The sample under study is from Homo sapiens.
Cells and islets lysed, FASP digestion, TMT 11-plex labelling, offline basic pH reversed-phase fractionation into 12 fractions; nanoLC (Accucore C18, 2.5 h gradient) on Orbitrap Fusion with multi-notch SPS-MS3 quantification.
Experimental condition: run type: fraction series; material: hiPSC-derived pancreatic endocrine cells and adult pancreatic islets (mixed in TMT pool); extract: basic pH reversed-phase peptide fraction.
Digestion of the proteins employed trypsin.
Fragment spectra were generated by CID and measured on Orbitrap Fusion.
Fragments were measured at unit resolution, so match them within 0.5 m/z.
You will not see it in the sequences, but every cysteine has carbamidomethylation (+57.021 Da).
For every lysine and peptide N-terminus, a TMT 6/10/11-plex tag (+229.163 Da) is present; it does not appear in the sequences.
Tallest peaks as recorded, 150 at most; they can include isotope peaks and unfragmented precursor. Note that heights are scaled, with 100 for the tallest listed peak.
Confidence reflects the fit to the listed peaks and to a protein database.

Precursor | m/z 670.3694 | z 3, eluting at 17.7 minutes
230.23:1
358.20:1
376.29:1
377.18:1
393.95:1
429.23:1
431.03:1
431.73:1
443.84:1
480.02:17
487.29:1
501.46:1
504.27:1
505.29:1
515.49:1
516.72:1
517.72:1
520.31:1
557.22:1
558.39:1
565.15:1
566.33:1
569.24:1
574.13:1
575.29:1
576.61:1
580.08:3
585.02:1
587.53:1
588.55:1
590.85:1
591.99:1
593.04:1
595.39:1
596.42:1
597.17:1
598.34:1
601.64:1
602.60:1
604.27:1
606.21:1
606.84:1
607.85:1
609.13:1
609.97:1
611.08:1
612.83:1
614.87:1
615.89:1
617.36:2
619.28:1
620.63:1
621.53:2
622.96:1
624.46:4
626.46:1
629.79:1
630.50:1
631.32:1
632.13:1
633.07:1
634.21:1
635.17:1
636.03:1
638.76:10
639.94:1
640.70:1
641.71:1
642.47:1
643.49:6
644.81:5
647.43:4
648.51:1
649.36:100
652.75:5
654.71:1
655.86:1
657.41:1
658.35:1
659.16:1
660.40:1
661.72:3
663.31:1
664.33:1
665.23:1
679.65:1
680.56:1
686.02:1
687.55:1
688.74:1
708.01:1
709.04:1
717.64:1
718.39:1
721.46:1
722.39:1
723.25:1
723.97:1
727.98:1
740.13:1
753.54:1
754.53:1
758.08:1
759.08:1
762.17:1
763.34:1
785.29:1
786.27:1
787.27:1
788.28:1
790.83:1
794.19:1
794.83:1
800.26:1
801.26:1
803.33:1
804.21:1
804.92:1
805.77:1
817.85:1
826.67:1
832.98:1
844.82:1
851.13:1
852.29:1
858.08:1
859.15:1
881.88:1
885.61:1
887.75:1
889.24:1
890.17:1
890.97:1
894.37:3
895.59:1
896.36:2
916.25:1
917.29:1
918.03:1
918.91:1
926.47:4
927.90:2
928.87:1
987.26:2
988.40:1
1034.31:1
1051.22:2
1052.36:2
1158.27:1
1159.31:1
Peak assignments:
480.02 → b5^2
580.08 → b7^2
644.81 → b8^2
Assignment: QAKGDAEEM[Oxidation]AQK, 90%
Modified residues: oxidation on M9
Calculated monoisotopic mass: 2008.0868 Da
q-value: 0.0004
From protein: Band 4.1-like protein 2 (EPB41L2, O43491)
Precursor neutral mass: 2008.086 Da